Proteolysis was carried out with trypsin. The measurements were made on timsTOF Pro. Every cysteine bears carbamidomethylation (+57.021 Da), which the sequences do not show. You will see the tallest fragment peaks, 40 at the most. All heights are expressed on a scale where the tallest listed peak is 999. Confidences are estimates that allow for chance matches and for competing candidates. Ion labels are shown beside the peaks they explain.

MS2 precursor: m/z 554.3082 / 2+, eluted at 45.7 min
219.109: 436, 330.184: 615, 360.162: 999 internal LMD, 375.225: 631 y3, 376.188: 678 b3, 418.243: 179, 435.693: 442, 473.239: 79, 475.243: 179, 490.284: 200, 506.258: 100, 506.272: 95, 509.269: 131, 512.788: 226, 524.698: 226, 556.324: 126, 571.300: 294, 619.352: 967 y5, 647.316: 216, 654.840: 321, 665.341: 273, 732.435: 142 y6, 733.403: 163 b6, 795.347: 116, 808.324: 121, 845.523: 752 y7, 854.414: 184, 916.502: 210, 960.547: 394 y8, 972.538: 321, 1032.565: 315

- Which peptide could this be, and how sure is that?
  FDLILMDIK
Chance of being right: 0.99

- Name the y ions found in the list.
  y3, y5, y6, y7 and y8.